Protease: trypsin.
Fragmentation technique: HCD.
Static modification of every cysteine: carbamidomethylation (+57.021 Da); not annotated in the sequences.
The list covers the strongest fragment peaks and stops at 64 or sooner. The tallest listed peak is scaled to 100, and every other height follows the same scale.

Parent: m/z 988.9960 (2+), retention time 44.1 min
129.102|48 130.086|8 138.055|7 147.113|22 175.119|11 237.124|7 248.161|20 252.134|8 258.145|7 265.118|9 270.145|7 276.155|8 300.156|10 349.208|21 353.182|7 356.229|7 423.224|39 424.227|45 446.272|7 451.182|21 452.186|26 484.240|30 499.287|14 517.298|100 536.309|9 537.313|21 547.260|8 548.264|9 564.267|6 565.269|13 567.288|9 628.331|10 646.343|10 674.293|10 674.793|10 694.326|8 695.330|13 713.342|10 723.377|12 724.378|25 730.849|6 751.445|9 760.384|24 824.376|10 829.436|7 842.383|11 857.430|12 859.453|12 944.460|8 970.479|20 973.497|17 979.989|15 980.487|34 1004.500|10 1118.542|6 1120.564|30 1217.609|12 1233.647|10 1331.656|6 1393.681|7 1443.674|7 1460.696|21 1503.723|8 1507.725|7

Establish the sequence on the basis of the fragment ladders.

In neutral form, the 2+ precursor at m/z 988.9960 has a mass of 1975.977 Da.

y series, read from the C-terminus, beginning at water plus a proton (19.018):
y1 147.113: +128.095 = K
y2 248.161: +101.048 = T
y3 349.208: +101.047 = T
y5 517.298: +168.090 = possibly A + P
y6 646.343: +129.045 = E
y7 760.384: +114.041 = N
y8 859.453: +99.069 = V
y9 973.497: +114.044 = N
y10 1120.564: +147.067 = F
y11 1233.647: +113.083 = L/I
y12 1393.681: +160.034 = C(+57.02)
y13 1507.725: +114.044 = N
Taking the last y ion from MH+ leaves 469.26 = an unassigned stretch

b series read N-terminus first; origin at a proton (1.007):
b? 356.229: +355.222 = an unassigned stretch
b? 857.430: +501.201 = an unassigned stretch
b? 1004.500: +147.070 = F
b? 1118.542: +114.042 = N
b? 1217.609: +99.067 = V
b? 1331.656: +114.047 = N
b? 1460.696: +129.040 = E

The complement of y 1507.725 lies 114.04 from b 356.229: N

Partial sequence: {355.222}NNCLFNVNE{168.090}TTK. Mass does not tell L from I, so L stands for either.

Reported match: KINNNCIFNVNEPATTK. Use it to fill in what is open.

- KIN: calculated 355.222, observed 355.222
- PA: calculated 168.090, observed 168.090
The peptide's calculated mass is 1975.979 Da.

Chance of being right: 0.99
Fragment matches: y1-H2O (129.102); y1-NH3 (130.086); y1 (147.113); y2 (248.161); int PAT-H2O (252.134); int PAT (270.145); y3 (349.208); b3 (356.229); y5-H2O (499.287); y5 (517.298); b5-NH3 (567.288); y6-H2O (628.331); y6 (646.343); b12 2+ (730.849); y7 (760.384); a7 (829.436); b7 (857.430); y8 (859.453); y9 (973.497); p-H2O 2+ (979.989); p-NH3 2+ (980.487); b8 (1004.500); b9 (1118.542); y10 (1120.564); b10 (1217.609); y11 (1233.647); b11 (1331.656); y12 (1393.681); b12-NH3 (1443.674); b12 (1460.696); y13 (1507.725)